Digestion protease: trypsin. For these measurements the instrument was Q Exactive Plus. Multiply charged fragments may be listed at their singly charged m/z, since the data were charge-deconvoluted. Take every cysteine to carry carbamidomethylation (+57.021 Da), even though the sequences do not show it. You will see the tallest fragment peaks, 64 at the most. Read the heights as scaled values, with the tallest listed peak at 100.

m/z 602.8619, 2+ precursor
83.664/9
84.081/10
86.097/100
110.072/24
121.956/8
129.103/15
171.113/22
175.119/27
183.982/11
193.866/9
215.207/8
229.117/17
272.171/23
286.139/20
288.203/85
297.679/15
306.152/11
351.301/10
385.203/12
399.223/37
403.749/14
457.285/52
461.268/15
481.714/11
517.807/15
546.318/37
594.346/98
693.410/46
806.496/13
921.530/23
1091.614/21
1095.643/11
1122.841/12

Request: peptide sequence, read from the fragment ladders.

Precursor neutral mass is 1203.709 Da (m/z 602.8619, charge state 2+).

Stepping through the y ions from the C-terminus, beginning from water plus a proton (19.018):
y1 175.119: +156.101 = R
y2 272.171: +97.052 = P
y4 457.285: +185.114 = tentatively G + K, order unknown
y5 594.346: +137.061 = H
y6 693.410: +99.064 = V
y7 806.496: +113.086 = L/I
y8 921.530: +115.034 = D
Whole peptide (MH+) minus the last y ion: 283.19 = a stretch of undetermined residues

b series, N-terminal end first, starting from the mass of a proton (1.007):
b2 171.113: +170.106 = tentatively A + V, or G + L/I, order unknown
b4 399.223: +228.110 = tentatively D + L/I, or E + V, or M + P, order unknown

b 171.113 plus y 921.530 differs from the neutral mass plus two protons by 113.08 = L/I

Sequence with mass gaps: [170.106 Da]LDLVH[185.114 Da]PR. L is written for L/I.

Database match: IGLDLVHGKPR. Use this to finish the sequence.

The gap of 170.106 is IG, calculated 170.106.
The gap of 185.114 is GK, calculated 185.116.
Calculated mass 1203.709 Da; observed 1203.709 Da.

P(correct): 0.99
Identified fragments: immonium K-NH3 = 84.081, immonium L/I = 86.097, immonium H = 110.072, b2 = 171.113, y1 = 175.119, LD internal = 229.117, y2 = 272.171, GLD internal = 286.139, y5^2 = 297.679, b4 = 399.223, y7^2 = 403.749, y4 = 457.285, y8^2 = 461.268, y9^2 = 517.807, y10^2 = 546.318, y5 = 594.346, y6 = 693.410, y7 = 806.496, y8 = 921.530, y10 = 1091.614